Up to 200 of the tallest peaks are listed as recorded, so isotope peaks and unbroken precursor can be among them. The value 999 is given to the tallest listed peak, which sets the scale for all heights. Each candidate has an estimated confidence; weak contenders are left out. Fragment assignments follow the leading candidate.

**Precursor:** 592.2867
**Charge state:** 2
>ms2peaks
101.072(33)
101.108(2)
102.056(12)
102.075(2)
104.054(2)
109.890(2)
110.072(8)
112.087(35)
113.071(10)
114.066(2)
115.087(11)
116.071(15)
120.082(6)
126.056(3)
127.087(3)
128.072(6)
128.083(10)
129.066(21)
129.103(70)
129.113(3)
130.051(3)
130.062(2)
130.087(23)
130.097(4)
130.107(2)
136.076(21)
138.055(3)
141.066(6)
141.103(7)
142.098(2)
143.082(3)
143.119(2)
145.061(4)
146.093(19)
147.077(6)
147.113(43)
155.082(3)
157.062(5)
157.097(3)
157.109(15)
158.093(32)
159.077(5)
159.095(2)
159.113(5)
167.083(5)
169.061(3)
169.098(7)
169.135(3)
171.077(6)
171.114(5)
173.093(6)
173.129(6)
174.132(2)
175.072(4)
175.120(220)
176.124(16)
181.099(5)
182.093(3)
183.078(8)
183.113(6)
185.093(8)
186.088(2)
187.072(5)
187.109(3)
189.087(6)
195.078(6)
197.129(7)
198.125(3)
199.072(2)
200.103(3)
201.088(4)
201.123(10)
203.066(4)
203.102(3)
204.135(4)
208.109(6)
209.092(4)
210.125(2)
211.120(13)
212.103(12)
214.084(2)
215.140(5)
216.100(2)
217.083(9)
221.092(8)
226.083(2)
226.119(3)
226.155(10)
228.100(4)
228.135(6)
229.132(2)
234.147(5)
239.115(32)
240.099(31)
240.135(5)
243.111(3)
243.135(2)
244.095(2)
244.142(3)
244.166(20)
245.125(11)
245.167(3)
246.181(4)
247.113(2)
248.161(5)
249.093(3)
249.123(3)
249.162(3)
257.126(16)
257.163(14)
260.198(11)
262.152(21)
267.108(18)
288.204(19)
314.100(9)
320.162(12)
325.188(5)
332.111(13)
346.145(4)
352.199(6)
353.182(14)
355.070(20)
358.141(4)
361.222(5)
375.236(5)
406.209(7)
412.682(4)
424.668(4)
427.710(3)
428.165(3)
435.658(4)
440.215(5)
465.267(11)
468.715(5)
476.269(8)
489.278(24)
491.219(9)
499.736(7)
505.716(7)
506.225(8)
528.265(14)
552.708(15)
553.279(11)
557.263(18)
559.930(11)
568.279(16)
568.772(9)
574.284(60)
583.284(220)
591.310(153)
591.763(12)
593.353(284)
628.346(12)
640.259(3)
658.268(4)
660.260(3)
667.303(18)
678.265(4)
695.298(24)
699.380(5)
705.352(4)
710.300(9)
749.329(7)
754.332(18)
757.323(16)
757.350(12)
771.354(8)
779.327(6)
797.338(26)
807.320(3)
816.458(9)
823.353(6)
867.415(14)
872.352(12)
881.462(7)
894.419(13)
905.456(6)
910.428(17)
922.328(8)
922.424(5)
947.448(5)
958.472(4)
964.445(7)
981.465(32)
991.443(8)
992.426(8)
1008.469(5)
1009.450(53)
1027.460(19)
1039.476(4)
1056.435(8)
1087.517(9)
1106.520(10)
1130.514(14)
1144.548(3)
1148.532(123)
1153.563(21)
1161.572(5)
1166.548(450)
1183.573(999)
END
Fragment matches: 175.120 is y1+ +R | 262.152 is y2+ +S | 361.222 is y3+ +V | 489.278 is y4+ +Q | 528.265 is y9++ | 257.126 is b2+ +QQ | 695.298 is b6+ | 823.353 is b7+ +Q | 922.424 is b8+ +V | 1009.450 is b9+ +S | 157.109 is y1-H2O+ | 158.093 is y1-NH3+ | 244.142 is y2-H2O+ | 245.125 is y2-NH3+ | 710.300 is y6-NH3+ | 797.338 is y7-NH3+ | 910.428 is y8-NH3+ | 239.115 is b2-H2O+ | 240.099 is b2-NH3+ | 352.199 is b3-H2O+ | 353.182 is b3-NH3+ | 440.215 is b4-NH3+ | 678.265 is b6-NH3+ | 991.443 is b9-H2O+ | 992.426 is b9-NH3+ | 101.072 is a1+ | 229.132 is a2+ | 667.303 is a6+ | 981.465 is a9+ | 583.284 is p-H2O++ | 1183.573 is p+ | 112.087 is immonium R-NH3 | 129.113 is immonium R | 102.075 is a1+ M+1 | 159.095 is y1-NH3+ M+1 | 176.124 is y1+ M+1
Sequence: QQLSSEQVSR with a sodium ion in place of a proton (+21.982 Da); the site is not settled
Confidence in the match: 90%
Organism: Homo sapiens

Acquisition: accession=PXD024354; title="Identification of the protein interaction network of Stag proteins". The sample was prepared from Homo sapiens. Experimental condition: strain: HCT116 RAD21-mAID-mClover OsTIR1; material: chromatin-bound protein immunoprecipitate. The proteins underwent trypsin digestion. Data were collected on Q Exactive. Note that fragments of known charge are reported as if singly charged.